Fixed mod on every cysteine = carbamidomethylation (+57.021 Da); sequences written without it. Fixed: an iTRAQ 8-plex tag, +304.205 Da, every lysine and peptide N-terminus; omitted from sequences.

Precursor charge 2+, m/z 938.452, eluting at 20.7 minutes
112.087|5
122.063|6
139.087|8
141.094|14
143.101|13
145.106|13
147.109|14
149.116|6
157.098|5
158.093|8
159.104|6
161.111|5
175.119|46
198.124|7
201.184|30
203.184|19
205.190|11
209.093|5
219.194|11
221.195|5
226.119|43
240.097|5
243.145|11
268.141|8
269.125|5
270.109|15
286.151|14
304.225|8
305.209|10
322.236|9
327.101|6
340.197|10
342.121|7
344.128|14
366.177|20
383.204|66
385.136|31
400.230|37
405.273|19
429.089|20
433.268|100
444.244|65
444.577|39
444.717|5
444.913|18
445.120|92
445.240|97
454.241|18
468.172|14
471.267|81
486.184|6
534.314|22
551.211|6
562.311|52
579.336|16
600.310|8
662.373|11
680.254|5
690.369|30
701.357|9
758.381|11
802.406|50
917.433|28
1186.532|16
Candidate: QEQPGDDTTEAPQR (99%)
Explained intensity: 52%
Backbone bonds with an ion: 10 of 13
Measured neutral mass: 1874.889 Da
Order taken from the database: P4-D6, P12-Q13
What each peak is: [(112.087, "imm. R-NH3"), (158.093, "y1-NH3"), (175.119, "y1"), (198.124, "int QP-CO"), (226.119, "int QP"), (270.109, "int PGD"), (286.151, "y2-NH3"), (305.209, "tag ion"), (383.204, "y3-NH3"), (385.136, "int PGDD"), (400.230, "y3"), (405.273, "a1"), (433.268, "b1"), (454.241, "y4-NH3"), (471.267, "y4"), (486.184, "int PGDDT"), (534.314, "a2"), (562.311, "b2"), (600.310, "y5"), (662.373, "a3"), (690.369, "b3"), (701.357, "y6"), (802.406, "y7"), (917.433, "y8"), (1186.532, "y11")]

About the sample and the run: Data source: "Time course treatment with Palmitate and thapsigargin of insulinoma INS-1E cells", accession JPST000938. Taxon: Rattus rattus. Recorded for this sample: material: INS-1E insulinoma cells; strain: INS-1E. Proteins were cut into peptides with trypsin. These are HCD spectra acquired on LTQ Orbitrap Velos.